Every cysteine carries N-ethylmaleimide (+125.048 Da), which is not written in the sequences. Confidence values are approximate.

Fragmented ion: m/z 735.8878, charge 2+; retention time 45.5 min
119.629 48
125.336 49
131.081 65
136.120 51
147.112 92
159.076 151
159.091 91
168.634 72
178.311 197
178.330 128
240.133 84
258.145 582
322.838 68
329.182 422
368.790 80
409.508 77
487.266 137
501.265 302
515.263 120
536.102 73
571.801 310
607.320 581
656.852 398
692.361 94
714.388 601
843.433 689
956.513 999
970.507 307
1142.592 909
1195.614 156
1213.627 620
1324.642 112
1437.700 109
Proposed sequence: SAVAWLEGRPQEK
P(correct): 99%
PTMs: none
Calculated monoisotopic mass: 1469.7627 Da
Intensity explained: 88%
Bond coverage: 10 of 12
Taxon: Rhodotorula toruloides
Order not fixed by the main ion series: G8-R9, P10-Q11
Assigned peaks: {"a2": 131.08, "y1": 147.11, "b2": 159.08, "W immonium": 159.09, "b3-H2O": 240.13, "b3": 258.15, "b4": 329.18, "a5": 487.27, "y4": 501.27, "b5": 515.26, "y9(2+)": 571.80, "y10(2+)": 607.32, "y11(2+)": 656.85, "y12(2+)": 692.36, "y6": 714.39, "y7": 843.43, "y8": 956.51, "b9": 970.51, "y9": 1142.59, "b11": 1195.61, "y10": 1213.63}

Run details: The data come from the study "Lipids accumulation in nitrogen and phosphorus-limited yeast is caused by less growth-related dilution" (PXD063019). Species in the dataset: Yarrowia lipolytica and Rhodotorula toruloides. The protease used was trypsin. The technique used to fragment the peptides was HCD.